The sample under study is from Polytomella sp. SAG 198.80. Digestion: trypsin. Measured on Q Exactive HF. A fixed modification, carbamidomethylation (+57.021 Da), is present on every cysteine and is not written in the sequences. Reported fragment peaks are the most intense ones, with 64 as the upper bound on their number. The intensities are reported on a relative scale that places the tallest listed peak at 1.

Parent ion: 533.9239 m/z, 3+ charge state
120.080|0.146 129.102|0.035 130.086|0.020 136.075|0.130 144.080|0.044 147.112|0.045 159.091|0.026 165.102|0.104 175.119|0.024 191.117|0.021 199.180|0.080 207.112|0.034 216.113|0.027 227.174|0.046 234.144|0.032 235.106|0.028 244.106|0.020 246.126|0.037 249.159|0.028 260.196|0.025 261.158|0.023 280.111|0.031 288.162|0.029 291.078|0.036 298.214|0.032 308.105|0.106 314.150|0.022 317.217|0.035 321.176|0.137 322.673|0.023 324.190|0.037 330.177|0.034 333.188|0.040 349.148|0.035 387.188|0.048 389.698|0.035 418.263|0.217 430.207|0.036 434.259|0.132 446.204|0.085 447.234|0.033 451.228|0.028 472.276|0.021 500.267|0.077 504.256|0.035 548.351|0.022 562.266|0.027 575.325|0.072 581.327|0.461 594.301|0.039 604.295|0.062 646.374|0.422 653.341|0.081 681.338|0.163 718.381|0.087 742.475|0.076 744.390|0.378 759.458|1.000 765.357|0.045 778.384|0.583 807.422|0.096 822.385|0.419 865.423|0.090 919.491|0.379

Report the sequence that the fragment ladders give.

Precursor m/z 533.9239 at 3+ works out to 1598.750 Da neutral mass.

Beginning at water plus a proton (19.018), read the y ions from the C-terminus:
y1 147.112: +128.094 = K
y2 333.188: +186.076 = W
y3 447.234: +114.046 = N
y4 594.301: +147.067 = F
y5 681.338: +87.037 = S
y6 778.384: +97.046 = P
y7 865.423: +87.039 = S
How far from the last y ion to MH+? 734.33 = unidentified residues

The b series goes from the N-terminus, and its starting value is a proton (1.007):
b2 227.174: +226.167 = a gap consistent with L/I + L/I
b3 298.214: +71.040 = A
b5 575.325: +277.111 = possibly N + Y (order not shown)
b7 822.385: +247.060 = possibly C(+57.02) + S (order not shown)

b 575.325 plus y 865.423 differs from the neutral mass plus two protons by 160.02 = C(+57.02)

Partial sequence: [226.167]A[277.111]CSPSFNWK.

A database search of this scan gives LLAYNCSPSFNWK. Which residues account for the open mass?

226.167 Da is LL, whose residues add up to 226.168.
277.111 Da is YN, whose residues add up to 277.106.
The peptide's calculated mass is 1598.755 Da.

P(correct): 99%
Marked peaks: y6 (778.384); b7 (822.385); y5 (681.338); Imm-F (120.080); Imm-Y (136.075); y7 (865.423); int PSFN (446.204); a2 (199.180); b5 (575.325); b2 (227.174); y1 (147.112); y2 (333.188); y4 (594.301); y3-NH3 (430.207); y6++ (389.698); int AYN (349.148); y1-H2O (129.102); y3 (447.234); b3 (298.214); Imm-W (159.091); y1-NH3 (130.086)